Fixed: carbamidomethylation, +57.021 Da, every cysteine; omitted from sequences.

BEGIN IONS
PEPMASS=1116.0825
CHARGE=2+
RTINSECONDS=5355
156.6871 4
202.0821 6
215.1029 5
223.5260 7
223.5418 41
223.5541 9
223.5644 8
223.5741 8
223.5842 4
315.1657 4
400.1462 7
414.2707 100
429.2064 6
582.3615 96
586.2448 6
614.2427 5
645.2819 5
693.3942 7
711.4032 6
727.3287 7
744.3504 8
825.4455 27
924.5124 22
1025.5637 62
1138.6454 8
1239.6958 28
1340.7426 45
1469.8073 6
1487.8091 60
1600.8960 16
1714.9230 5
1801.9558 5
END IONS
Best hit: VDTNSNLFTTITVNEPAPGLK, firm
Modified residues: none
Chemical formula: C98H159N25O34
Cleavages seen: 14 of 20
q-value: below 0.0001
Protein's organism: Cajanus cajan
Residues whose order the peaks leave open: V1-D2, T3-N4, P16-A17, P18-K21
What each peak is: y(4) (414.2707); y(6) (582.3615); y(10) (1025.5637); y(14) (1487.8091); y(13) (1340.7426); y(12) (1239.6958); y(8) (825.4455); y(9) (924.5124); y(15) (1600.8960); b(7) (744.3504); y(11) (1138.6454); b(7)-NH3 (727.3287); y(7)-H2O (693.3942); y(7) (711.4032); int(NSNL) (429.2064); int(NS) (202.0821); y(14)-H2O (1469.8073); y(16) (1714.9230); b(2) (215.1029); b(6)-NH3 (614.2427); y(17) (1801.9558); int(SNL) (315.1657)

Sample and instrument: The origin of the sample is Cajanus cajan. The sample: material: leaf. Proteolytic enzyme: trypsin. MS/MS acquired on Q Exactive HF.